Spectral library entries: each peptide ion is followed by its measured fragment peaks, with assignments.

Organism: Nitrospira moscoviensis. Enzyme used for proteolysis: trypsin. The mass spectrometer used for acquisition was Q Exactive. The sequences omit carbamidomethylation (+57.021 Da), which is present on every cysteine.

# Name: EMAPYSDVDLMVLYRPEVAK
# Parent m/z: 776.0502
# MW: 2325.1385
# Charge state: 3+
# mz,rel. int.,Annotation
1735.900,15,
1734.927,15,y15
1434.771,14,
1433.788,28,y12
1318.740,28,y11
1205.655,39,y10
1195.673,21,
1074.633,58,y9
975.554,73,y8
949.993,16,
949.478,28,y16++
868.590,19,
867.953,22,y15++
862.480,38,y7
766.930,13,y13++
717.897,13,
699.413,19,y6
689.381,14,
659.882,17,y11++
543.310,15,y5
485.244,21,
470.346,14,
463.180,45,int. PYSD
449.727,26,
417.162,14,int. SDVD
366.129,14,int. YSD
349.689,14,
348.156,15,int. PYS
261.122,32,int. PY
261.089,54,b2
246.090,28,
244.091,27,
243.079,18,b2-H2O
233.128,100,int. PY-CO
233.094,73,a2
218.149,27,y2
209.030,13,
185.092,52,
175.117,28,
167.080,40,
$$$$
P(correct): 99%

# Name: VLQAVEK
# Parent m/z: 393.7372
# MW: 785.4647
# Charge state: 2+
# mz,rel. int.,Annotation
687.396,7,y6
557.292,11,y5-NH3
556.306,8,y5-H2O
470.396,5,
446.259,11,y4
375.217,5,y3
358.066,5,
313.185,5,int. LQA
310.844,6,
301.046,4,
292.835,5,
276.155,9,y2
258.145,11,y2-H2O
242.150,5,int. LQ
237.123,14,
232.138,5,
213.159,6,b2
209.055,4,
185.164,41,a2
183.149,4,
175.118,11,
158.092,5,
149.023,4,
147.112,17,y1
136.075,7,
130.086,7,y1-NH3
129.102,26,y1-H2O
120.081,8,
110.071,17,
102.055,8,immonium E
101.071,8,immonium Q
96.946,4,
86.097,74,immonium L/I
84.081,21,immonium K-NH3
84.045,10,immonium E-H2O
74.061,11,
72.406,22,
72.081,100,immonium V
70.066,25,
60.045,5,
$$$$
P(correct): 99%

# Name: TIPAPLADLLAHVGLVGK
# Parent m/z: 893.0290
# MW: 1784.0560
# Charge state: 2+
# mz,rel. int.,Annotation
1570.913,14,y16
1402.839,33,y14
1305.783,11,y13
1199.707,14,
1192.698,36,y12
1121.665,26,y11
1100.641,13,
1006.642,16,y10
930.539,16,
831.467,19,
785.963,13,y16++
780.469,44,y8
737.446,10,y15++
710.428,10,
709.433,37,y7
701.921,72,y14++
694.413,11,
596.852,14,y12++
572.373,17,y6
510.290,15,int. PLADL
494.283,11,
473.306,26,y5
450.272,14,int. PAPLA
397.206,37,int. PLAD
379.235,12,int. IPAP
303.202,19,y3
282.180,26,int. IPA
266.149,14,int. PAP
215.138,29,b2
211.143,41,int. IP
204.133,38,y2
187.143,100,a2
183.148,53,int. IP-CO
175.118,13,
169.096,66,int. PA
159.090,12,
147.112,10,y1
141.102,42,int. PA-CO
136.075,10,
129.102,18,y1-H2O
$$$$
P(correct): 99%

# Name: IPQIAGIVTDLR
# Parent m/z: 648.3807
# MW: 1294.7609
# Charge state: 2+
# mz,rel. int.,Annotation
1085.629,16,y10
1068.611,11,
969.604,31,
957.566,37,y9
908.464,11,
870.536,54,
844.484,50,y8
774.439,10,
773.450,32,y7
769.491,17,
656.403,30,
603.338,10,y5
573.280,12,
456.291,23,
439.268,11,
410.236,12,int. PQIA
353.180,10,
339.201,34,b3
327.201,33,
288.201,80,y2
282.178,12,
254.112,12,
242.148,11,int. IAG
228.133,100,
226.117,74,
214.154,40,
211.143,12,b2
211.107,11,
198.122,12,
197.128,30,
196.145,11,
183.148,13,a2
175.118,34,y1
159.091,21,
129.066,14,
120.080,16,
115.086,11,
110.071,13,
102.055,12,
101.071,33,immonium Q
$$$$
P(correct): 90%